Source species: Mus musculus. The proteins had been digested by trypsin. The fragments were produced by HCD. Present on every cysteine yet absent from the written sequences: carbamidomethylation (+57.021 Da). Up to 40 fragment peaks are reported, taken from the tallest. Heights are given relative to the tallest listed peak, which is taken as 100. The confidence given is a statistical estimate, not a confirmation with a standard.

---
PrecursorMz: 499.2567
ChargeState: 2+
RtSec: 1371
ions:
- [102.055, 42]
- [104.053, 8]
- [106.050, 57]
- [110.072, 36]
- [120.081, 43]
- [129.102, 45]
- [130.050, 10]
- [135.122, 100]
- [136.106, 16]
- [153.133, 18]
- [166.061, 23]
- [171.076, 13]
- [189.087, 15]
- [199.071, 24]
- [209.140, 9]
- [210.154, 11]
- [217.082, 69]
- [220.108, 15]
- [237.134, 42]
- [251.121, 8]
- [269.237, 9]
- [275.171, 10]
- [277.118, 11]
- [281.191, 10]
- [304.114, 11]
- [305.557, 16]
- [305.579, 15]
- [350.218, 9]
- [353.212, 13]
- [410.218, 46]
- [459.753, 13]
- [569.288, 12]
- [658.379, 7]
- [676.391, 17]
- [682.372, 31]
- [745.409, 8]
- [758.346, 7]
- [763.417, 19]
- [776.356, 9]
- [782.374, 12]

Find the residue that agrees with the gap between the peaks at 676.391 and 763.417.
The residue matching the gap of 87.026 is serine (S), residue mass 87.032.

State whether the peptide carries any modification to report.
Affirmative: a heavy SILAC label on K1 and a heavy SILAC label on K2.

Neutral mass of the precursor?
(m/z − 1.00728) × 2 = 996.499 Da.

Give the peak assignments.
106.050,y1
269.237,b2
676.391,b5
763.417,b6
217.082,y2-H2O
304.114,y3-H2O
658.379,b5-H2O
745.409,b6-H2O
102.055,immonium E
104.053,immonium M
120.081,immonium F

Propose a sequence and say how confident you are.
* K(+6.02)K(+6.02)MFESES | near certain

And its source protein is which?
Troponin I, fast skeletal muscle (Tnni2, P13412), residues 175 to 182.

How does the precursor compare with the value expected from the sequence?
The theoretical m/z is 499.2567, which gives an error of 0.0 ppm.

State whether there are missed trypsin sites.
None.

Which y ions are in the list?
y1.